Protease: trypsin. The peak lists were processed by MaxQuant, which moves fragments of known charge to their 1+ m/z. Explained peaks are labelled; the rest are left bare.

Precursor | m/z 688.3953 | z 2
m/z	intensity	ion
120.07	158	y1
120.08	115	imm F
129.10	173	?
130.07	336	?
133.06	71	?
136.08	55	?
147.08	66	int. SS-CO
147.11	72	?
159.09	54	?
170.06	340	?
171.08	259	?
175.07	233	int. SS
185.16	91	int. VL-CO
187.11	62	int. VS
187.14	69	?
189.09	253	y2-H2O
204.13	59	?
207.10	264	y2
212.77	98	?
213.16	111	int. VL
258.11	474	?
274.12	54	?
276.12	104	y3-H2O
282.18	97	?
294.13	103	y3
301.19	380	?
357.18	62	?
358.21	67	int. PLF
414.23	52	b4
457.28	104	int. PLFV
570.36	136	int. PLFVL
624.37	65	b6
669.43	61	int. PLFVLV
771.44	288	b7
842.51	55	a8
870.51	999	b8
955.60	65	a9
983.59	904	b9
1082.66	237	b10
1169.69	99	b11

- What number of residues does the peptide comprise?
  Peptide length = 13 residues.

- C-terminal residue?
  Threonine [T].

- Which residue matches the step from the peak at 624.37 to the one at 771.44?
  Observed difference: 147.07. Matching residue: phenylalanine (F). Residue mass: 147.07.

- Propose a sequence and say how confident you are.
  LGDKPLFVLVSST 99%

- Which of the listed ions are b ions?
  b4, b6, b7, b8, b9, b10 and b11.

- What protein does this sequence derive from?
  adenine phosphoribosyltransferase (LOC104235194, A0A1U7XJS6, Nicotiana sylvestris), residues 262 to 274; it is shared, with other genes numbering 2.

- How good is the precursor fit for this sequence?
  From the calculated m/z, 688.3952, an error of +0.1 ppm follows.

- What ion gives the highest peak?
  What appears at m/z 870.51 is b8, namely the first 8 residues (LGDKPLFV), charge 1+.